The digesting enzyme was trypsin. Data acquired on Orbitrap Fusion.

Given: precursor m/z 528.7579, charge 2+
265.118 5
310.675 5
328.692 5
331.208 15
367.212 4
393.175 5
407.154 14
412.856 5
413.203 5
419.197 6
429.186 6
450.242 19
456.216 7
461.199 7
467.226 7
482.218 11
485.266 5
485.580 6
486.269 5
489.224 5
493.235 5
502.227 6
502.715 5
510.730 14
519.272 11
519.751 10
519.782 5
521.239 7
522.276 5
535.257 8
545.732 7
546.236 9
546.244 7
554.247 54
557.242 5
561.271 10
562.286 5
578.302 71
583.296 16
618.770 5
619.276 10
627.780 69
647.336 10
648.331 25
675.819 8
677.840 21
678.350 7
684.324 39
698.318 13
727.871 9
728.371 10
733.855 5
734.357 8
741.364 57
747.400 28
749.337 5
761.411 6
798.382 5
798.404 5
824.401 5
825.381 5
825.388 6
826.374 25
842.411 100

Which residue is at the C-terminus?
R (arginine).

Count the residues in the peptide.
Peptide length = 8 residues.

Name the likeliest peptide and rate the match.
DVTYQFQR
Confidence: 99%
Not ruled out: none

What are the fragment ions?
y6 (842.41); y4 (578.30); y5 (741.36); y3 (450.24); y4-NH3 (561.27); precursor-H2O²⁺ (519.75); b4-H2O (461.20); y6-NH3 (825.39); int(TYQ) (393.18); y6-H2O (824.40); y6-NH3²⁺ (413.20)

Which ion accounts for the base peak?
m/z 842.411: y6, the last 6 residues (TYQFQR), charge 1+.

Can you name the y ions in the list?
y3, y4, y5 and y6.

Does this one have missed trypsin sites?
There are none.

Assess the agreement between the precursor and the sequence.
The theoretical m/z is 528.7591, which gives an error of -2.2 ppm.